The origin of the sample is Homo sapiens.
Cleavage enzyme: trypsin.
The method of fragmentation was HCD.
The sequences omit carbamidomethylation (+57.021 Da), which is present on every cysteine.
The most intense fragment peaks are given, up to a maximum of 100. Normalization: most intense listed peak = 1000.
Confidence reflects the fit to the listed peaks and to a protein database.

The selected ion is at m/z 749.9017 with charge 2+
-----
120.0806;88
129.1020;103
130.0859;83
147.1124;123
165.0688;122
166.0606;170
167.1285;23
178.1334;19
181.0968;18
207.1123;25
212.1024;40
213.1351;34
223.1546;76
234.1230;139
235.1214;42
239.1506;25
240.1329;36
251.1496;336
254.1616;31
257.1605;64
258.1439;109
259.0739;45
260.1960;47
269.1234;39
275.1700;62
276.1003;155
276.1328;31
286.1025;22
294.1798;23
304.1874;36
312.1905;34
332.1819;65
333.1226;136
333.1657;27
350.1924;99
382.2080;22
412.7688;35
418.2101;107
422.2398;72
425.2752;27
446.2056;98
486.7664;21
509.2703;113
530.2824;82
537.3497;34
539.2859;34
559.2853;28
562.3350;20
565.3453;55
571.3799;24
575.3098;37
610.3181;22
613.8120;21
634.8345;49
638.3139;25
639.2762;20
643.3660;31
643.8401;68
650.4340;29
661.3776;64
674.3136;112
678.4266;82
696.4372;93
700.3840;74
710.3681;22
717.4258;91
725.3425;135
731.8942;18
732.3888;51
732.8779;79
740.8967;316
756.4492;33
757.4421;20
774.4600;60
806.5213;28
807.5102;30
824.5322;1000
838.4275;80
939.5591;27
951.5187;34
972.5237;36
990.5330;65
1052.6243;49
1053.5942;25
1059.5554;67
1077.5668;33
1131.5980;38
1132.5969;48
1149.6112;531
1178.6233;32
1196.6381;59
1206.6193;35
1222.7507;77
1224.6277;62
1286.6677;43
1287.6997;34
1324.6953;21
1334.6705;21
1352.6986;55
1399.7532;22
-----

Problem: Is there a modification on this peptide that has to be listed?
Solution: Modified: yes (acetylation on the N-terminus).

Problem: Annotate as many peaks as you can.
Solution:
- y10, 1149.6112
- prec-H2O(2+), 740.8967
- y6, 725.3425
- y1, 147.1124
- y4, 509.2703
- y2-NH3, 258.1439
- y1-H2O, 129.1020
- Imm-F, 120.0806
- y1-NH3, 130.0859
- b5-H2O, 530.2824
- y7, 838.4275
- y12(2+), 700.3840
- y3, 422.2398
- y11(2+), 643.8401
- b10-H2O, 1059.5554
- b9, 990.5330
- y2-H2O, 257.1605
- b6, 661.3776
- y2, 275.1700
- b11, 1224.6277
- b7, 774.4600
- a11, 1196.6381
- b12, 1352.6986
- y11-H2O(2+), 634.8345
- y10-NH3, 1132.5969
- y11, 1286.6677
- y10-H2O, 1131.5980
- y10(2+), 575.3098
- b9-H2O, 972.5237
- b11-H2O, 1206.6193
- y8, 951.5187
- int. PTI, 312.1905
- b10(2+), 539.2859
- b10, 1077.5668
- b7-H2O, 756.4492
- b6-H2O, 643.3660
- int. PTII, 425.2752
- y5, 638.3139
- int. PTI-H2O, 294.1798
- y12, 1399.7532
- b12-H2O, 1334.6705
- a12, 1324.6953
- b9-H2O(2+), 486.7664

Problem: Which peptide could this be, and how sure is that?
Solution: [Acetyl]-GIHPTIISESFQK (confidence 90%)

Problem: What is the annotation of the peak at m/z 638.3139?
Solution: m/z 638.3139 is due to y5, that is, the last 5 residues (ESFQK), charge 1+.

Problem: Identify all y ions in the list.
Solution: y1, y2, y3, y4, y5, y6, y7, y8, y10, y11 and y12.

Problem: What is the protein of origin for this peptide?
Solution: T-complex protein 1 subunit delta (CCT4, P50991), residues 127 to 139.